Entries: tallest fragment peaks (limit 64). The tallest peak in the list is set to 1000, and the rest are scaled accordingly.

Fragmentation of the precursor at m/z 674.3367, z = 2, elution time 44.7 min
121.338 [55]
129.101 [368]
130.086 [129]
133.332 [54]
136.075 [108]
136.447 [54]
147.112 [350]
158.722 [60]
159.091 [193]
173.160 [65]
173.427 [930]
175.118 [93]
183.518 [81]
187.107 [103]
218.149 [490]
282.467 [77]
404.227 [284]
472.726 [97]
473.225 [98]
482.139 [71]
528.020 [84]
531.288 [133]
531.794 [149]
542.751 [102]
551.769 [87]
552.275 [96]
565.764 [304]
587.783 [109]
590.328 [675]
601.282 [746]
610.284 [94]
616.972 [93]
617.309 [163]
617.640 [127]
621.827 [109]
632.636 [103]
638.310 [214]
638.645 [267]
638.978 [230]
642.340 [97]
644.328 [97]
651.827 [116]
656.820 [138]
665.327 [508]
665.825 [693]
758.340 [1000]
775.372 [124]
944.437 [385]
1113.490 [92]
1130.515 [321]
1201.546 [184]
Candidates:
  NGDRVTDK[+58.0055]WAK	75%
Labelled peaks: y1 +K = 147.11 | y2 +A = 218.15 | y3 +W = 404.23 | y4 +K[+58.0055] = 590.33 | y8 2+ = 531.29 | y10 2+ +GD = 617.31 | b7 = 758.34 | b8 +K[+58.0055] = 944.44 | b8 2+ = 472.73 | b9 +W = 1130.52 | b9 2+ = 565.76 | b10 +A = 1201.55 | b10 2+ = 601.28 | y1-H2O = 129.10 | y1-NH3 = 130.09 | b9-NH3 = 1113.49 | parent-H2O 2+ = 665.33 | parent-NH3 2+ = 665.83 | Imm-W = 159.09 | b8 2+ M+1 = 473.23 | y8 2+ M+1 = 531.79

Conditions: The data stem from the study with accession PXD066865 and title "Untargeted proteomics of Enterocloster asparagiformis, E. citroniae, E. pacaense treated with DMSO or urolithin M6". Peptides were produced with trypsin as the protease. Spectrometer: Orbitrap Fusion.